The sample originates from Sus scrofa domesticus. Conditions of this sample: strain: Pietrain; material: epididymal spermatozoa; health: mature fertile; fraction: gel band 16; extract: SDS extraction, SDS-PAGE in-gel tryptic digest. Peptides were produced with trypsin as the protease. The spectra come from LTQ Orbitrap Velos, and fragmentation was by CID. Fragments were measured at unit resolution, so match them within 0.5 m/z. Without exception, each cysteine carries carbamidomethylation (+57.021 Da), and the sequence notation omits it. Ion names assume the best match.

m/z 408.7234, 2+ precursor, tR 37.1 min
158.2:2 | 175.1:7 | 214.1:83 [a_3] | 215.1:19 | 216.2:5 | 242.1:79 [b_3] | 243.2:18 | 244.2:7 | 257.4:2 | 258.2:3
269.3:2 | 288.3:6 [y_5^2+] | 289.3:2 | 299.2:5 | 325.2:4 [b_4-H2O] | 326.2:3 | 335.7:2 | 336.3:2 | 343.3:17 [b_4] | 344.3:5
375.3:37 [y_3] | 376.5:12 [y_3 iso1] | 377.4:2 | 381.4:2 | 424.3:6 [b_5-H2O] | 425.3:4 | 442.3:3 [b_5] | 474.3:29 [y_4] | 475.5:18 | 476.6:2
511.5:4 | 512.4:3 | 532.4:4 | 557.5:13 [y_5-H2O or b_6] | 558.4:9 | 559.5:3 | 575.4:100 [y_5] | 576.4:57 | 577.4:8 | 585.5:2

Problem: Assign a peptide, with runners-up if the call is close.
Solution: SGPTVDIK, good, 85%

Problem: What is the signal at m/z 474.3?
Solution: The peak at m/z 474.3 is assigned to y_4, which represents the last 4 residues (VDIK), charge 1+.